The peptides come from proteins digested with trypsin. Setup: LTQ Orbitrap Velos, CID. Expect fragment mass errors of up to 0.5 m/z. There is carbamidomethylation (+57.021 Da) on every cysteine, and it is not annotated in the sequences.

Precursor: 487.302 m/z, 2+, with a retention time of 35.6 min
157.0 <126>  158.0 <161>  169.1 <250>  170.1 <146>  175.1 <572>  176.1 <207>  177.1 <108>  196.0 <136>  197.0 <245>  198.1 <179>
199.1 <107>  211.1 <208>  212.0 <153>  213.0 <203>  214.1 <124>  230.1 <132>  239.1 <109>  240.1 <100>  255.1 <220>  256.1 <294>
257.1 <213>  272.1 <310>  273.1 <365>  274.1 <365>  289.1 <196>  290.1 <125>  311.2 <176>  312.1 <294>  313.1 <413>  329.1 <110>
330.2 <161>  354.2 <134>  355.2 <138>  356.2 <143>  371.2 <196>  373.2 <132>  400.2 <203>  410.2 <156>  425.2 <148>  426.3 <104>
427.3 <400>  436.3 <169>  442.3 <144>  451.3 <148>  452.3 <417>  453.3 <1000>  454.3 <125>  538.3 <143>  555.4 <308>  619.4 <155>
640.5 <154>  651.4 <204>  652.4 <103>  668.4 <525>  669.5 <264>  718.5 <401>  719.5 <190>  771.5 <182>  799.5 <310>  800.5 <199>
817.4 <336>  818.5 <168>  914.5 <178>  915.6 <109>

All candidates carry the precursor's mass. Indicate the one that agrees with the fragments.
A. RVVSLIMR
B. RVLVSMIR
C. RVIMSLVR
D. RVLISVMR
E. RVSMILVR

A fits best. The number of matched b and y ions is 11 for A, 7 for B, 7 for C, 7 for D and 7 for E.

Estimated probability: 99%
Explained peaks: 175.1 -> y1, 239.1 -> b2-NH3, 256.1 -> b2, 289.1 -> y2-NH3, 355.2 -> b3, 425.2 -> b4-NH3, 442.3 -> b4, 538.3 -> b5-NH3, 555.4 -> b5, 619.4 -> y5, 651.4 -> b6-NH3, 652.4 -> b6-NH3+i, 668.4 -> b6, 669.5 -> b6+i, 718.5 -> y6, 719.5 -> y6+i, 799.5 -> b7, 817.4 -> y7, 818.5 -> y7+i